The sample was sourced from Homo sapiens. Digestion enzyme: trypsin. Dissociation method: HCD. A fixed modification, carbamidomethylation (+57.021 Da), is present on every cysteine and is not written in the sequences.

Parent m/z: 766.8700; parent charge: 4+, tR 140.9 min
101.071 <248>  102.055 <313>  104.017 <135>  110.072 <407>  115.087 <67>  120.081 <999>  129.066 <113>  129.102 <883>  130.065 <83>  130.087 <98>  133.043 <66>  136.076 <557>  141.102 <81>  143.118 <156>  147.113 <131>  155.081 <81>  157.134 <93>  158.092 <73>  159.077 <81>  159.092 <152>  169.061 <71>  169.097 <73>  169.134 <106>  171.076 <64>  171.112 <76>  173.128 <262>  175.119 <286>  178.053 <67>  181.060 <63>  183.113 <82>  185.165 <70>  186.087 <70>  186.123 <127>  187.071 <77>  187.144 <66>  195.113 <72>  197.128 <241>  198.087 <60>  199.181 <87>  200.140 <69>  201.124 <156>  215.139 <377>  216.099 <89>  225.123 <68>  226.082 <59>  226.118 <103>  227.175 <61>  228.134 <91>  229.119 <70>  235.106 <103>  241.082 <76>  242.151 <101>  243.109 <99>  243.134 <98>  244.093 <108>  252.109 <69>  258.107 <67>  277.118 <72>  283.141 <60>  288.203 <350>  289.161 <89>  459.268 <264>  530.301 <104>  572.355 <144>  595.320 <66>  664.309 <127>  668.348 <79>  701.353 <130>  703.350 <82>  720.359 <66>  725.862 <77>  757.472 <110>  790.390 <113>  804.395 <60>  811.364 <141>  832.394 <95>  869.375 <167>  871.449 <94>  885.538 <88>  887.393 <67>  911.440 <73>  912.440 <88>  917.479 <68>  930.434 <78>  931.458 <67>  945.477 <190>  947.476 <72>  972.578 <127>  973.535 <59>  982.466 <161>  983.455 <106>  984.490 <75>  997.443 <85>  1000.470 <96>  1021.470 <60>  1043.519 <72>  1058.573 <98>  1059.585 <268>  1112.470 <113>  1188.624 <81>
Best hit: EIETYHNLLEGGQEDFESSGAGKIGLGGR picked at isotope +1
ID confidence: 85%
Chemical formula: C131H203N37O48
Calculated monoisotopic mass: 3062.4581 Da
Intensity explained: 46%
Cleavages seen: 15 of 28
Protein: Keratin, type I cytoskeletal 9 (KRT9, P35527)
Protein positions: 450-478
Species: Homo sapiens
Observed mass: 3063.451 Da (M+1 peak)
Residues the ladder does not order: E1-I2, E3-N7, L9-E10, G11-Q13, G20-A21, G22-K23, G25-L26
Peak labels: y1 at 175.119; y3 at 289.161; y5 at 459.268; y6 at 572.355; y8 at 757.472; y10 at 885.538; y12 at 1059.585; y12 2+ at 530.301; y13 at 1188.624; y14 2+ at 668.348; y15 2+ at 725.862; y16 2+ at 790.390; y19 2+ at 911.440; b2 at 243.134; b7 at 887.393; b8 at 1000.470; y1-NH3 at 158.092; b2-H2O at 225.123; b7-H2O at 869.375; b8-H2O at 982.466; b8-NH3 at 983.455; a1 at 102.055; a2 at 215.139; internal GAG at 186.087; internal SGA-H2O at 198.087; internal SGA at 216.099; internal EGG-H2O at 226.082; internal GLG at 228.134; internal GGQ at 243.109; internal EGG at 244.093; Q immonium at 101.071; H immonium at 110.072; F immonium at 120.081; Y immonium at 136.076